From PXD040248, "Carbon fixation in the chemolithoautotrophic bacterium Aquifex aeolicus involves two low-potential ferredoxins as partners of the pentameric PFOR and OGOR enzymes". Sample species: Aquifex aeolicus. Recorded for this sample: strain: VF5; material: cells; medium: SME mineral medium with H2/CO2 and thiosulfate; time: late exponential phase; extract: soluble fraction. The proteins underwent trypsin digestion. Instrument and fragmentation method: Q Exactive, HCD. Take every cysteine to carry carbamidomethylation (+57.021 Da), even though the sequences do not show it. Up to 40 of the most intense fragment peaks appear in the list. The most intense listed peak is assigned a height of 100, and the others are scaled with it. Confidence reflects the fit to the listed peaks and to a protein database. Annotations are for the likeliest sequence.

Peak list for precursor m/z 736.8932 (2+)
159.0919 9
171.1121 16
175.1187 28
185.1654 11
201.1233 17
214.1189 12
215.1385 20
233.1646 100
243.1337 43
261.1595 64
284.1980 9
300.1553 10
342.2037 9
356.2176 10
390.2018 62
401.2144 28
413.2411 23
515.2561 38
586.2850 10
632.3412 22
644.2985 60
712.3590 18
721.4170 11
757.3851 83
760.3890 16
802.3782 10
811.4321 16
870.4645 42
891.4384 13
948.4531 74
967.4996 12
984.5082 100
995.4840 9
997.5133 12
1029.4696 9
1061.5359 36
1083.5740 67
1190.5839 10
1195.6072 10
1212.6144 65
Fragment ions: 175.1187: y1; 401.2144: y3; 515.2561: y4; 644.2985: y5; 757.3851: y6; 870.4645: y7; 984.5082: y8; 1083.5740: y9; 1212.6144: y10; 261.1595: b2; 390.2018: b3; 586.2850: b5-NH3; 233.1646: a2; 214.1189: internal VN; 215.1385: internal LE-CO; 243.1337: internal LE; 342.2037: internal LEV; 356.2176: internal LIE
What it could be:
1. FLEVNLIENPER, 0.99
Elemental formula: C66H105N17O21
Monoisotopic mass: 1471.7671 Da
Mass error: +3.2 ppm
Intensity explained: 69%
Bond coverage: 9 of 11
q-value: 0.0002
Protein: Uncharacterized protein aq_1824 (aq_1824, O67685)
Location: 251-262
Species: Aquifex aeolicus
Residues the ladder does not order: F1-L2, P10-E11
Probably co-isolated: LGLELGMNIETQR, charge 2, m/z 737.39; its peaks: 171.1121: b2; 284.1980: b3; 413.2411: b4; 760.3890: y6; 891.4384: y7; 948.4531: y8; 1061.5359: y9; 1190.5839: y10